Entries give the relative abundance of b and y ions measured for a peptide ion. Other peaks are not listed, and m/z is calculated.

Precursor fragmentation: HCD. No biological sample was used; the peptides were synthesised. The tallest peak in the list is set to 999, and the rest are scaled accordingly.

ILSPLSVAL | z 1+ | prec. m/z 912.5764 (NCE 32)
132.102 14 y1
203.139 390 y2
227.175 479 b2
302.207 24 y3
314.207 535 b3
389.239 126 y4
411.260 570 b4
502.324 24 y5
524.344 304 b5
599.376 999 y6
611.376 233 b6
686.408 123 y7
710.445 112 b7
781.482 67 b8

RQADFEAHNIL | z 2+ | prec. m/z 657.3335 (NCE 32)
245.186 8 y2
374.175 7 b6 2+
471.231 88 b4
478.223 451 b8 2+
496.288 25 y4
535.244 999 b9 2+
567.325 14 y5
591.786 183 b10 2+
618.299 18 b5
747.342 136 b6
818.379 394 b7
843.436 9 y7
955.438 85 b8
1069.481 12 b9

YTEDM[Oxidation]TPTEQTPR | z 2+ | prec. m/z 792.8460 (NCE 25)
175.119 13 y1
265.118 132 b2
272.172 231 y2
373.219 166 y3
394.161 35 b3
465.238 18 y8 2+
501.278 115 y4
509.188 91 b4
596.269 27 y10 2+
630.321 58 y5
656.223 68 b5
660.790 76 y11 2+
711.314 71 y12 2+
731.368 44 y6
757.271 132 b6
828.421 999 y7
929.469 275 y8
1076.504 114 y9
1084.414 14 b9
1191.531 190 y10
1212.473 19 b10
1313.520 22 b11
1320.574 98 y11

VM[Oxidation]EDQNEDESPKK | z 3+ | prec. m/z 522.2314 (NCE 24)
147.113 81 y1
247.111 274 b2
352.185 68 y6 2+
372.261 100 y3
459.293 104 y4
473.727 78 y8 2+
537.757 59 y9 2+
588.335 137 y5
595.270 135 y10 2+
619.239 165 b5
659.792 999 y11 2+
703.362 417 y6
733.309 719 y12 2+
832.405 95 y7
946.448 55 y8

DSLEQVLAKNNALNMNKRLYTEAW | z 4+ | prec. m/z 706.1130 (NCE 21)
203.066 222 b2
205.097 289 y1
276.134 78 y2
316.150 50 b3
445.193 80 b4
549.793 11 b10 2+
573.251 22 b5
606.815 38 b11 2+
642.333 49 b12 2+
656.004 73 y16 3+
656.329 72 y10 2+
672.320 55 b6
679.683 102 y17 3+
680.693 10 b18 3+
698.875 11 b13 2+
713.351 26 y11 2+
717.377 165 y18 3+
718.388 13 b19 3+
750.400 164 y19 3+
769.893 91 y12 2+
785.404 31 b7
793.086 366 y20 3+
805.411 55 y13 2+
806.425 44 b21 3+
836.101 913 y21 3+
849.439 96 b22 3+
856.441 25 b8
862.433 41 y14 2+
873.118 357 b23 3+
873.795 999 y22 3+
902.806 26 y23 3+
919.454 54 y15 2+

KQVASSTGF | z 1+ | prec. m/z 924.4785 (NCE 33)
356.229 669 b3
427.266 999 b4
514.298 417 b5
601.330 395 b6
702.378 299 b7
759.400 399 b8

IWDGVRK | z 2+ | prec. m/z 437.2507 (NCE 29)
147.113 110 y1
230.156 5 y4 2+
287.669 18 y5 2+
300.171 108 b2
380.709 157 y6 2+
402.282 5 y3
459.304 204 y4
574.331 999 y5
760.410 382 y6

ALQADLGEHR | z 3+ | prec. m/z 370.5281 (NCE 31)
156.593 40 y2 2+
175.119 531 y1
185.128 270 b2
249.625 82 y4 2+
306.167 289 y5 2+
312.178 550 y2
313.187 109 b3
363.680 147 y6 2+
399.199 134 y7 2+
441.220 155 y3
498.242 999 y4
499.251 212 b5
611.326 331 y5
612.335 99 b6
726.353 348 y6
797.390 184 y7
798.399 60 b8

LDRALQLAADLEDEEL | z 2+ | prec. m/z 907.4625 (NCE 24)
132.102 120 y1
229.118 72 b2
261.145 314 y2
385.219 88 b3
390.187 126 y3
441.264 60 b8 2+
456.257 89 b4
476.782 34 b9 2+
505.214 183 y4
534.296 328 b10 2+
569.341 402 b5
590.838 150 b11 2+
634.257 203 y5
655.359 201 b12 2+
697.399 585 b6
712.873 422 b13 2+
747.341 166 y6
777.394 575 b14 2+
810.483 864 b7
841.915 810 b15 2+
862.368 118 y7
881.520 999 b8
933.405 191 y8
952.557 913 b9
1004.442 143 y9
1067.584 613 b10
1117.526 132 y10
1180.668 544 b11
1245.584 68 y11
1309.711 647 b12
1358.669 19 y12
1424.738 291 b13
1553.781 347 b14
1682.823 37 b15

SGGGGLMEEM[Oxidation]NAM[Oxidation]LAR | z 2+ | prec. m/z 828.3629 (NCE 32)
145.061 77 b2
175.119 457 y1
202.082 100 b3
246.156 540 y2
259.104 104 b4
316.125 595 b5
359.240 416 y3
429.209 724 b6
506.276 317 y4
560.250 159 b7
577.313 276 y5
614.262 138 y10 2+
670.804 61 y11 2+
689.292 82 b8
691.356 429 y6
756.336 42 y14 2+
818.335 52 b9
838.391 419 y7
965.370 39 b10
967.434 708 y8
1096.476 995 y9
1227.517 999 y10
1340.601 96 y11
1397.622 35 y12